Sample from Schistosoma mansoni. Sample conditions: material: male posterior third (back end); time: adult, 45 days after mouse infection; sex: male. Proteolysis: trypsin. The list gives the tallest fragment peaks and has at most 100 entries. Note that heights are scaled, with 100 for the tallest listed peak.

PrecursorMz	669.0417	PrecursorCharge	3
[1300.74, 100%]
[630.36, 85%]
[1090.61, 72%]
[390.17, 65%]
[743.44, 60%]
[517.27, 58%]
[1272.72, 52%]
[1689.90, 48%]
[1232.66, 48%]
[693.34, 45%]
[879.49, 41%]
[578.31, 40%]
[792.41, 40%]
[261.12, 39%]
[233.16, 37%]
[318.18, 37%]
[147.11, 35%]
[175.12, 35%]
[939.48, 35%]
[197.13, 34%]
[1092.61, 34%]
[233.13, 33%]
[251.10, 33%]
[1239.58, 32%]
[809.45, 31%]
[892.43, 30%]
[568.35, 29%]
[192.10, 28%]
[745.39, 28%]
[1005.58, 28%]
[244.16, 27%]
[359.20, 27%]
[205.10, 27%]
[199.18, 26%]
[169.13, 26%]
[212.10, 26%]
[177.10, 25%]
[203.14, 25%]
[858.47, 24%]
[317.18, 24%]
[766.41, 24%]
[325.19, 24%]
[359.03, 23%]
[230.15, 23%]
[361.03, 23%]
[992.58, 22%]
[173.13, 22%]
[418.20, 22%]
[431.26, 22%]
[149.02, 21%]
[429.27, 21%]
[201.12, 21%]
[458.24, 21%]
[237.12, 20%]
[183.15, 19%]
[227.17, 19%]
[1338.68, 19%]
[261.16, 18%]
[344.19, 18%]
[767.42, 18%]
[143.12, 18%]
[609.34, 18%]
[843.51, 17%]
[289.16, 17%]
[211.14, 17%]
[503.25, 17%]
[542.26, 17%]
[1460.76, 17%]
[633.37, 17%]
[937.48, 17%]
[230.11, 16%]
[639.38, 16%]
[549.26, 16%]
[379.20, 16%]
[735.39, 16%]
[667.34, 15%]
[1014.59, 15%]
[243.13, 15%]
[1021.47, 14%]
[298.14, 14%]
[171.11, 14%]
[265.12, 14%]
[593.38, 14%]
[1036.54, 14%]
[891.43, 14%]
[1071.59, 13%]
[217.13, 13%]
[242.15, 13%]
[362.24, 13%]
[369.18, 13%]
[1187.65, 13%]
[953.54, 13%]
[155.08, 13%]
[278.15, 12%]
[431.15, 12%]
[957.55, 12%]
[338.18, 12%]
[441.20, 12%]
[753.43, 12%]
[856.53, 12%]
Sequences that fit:
  TKNNPVVTVHPLPYELIA: confident
Mods: none
Chemical formula: C93H149N23O26
Calculated mass: 2004.1044 Da
Precursor mass error: -0.6 ppm
Explained intensity: 15%
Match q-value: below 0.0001
Organism: Schistosoma mansoni
Order not shown by the fragments: T1-K2, T8-V9, P13-E15, I17-A18
Peak identities:
203.14 y(2)
230.15 b(2)
278.15 b(5)++
344.19 b(3)
458.24 b(4)
753.43 b(7)
879.49 y(16)-H2O++
953.54 b(9)
1090.61 b(10)
1187.65 b(11)
1300.74 b(12)
1689.90 b(15)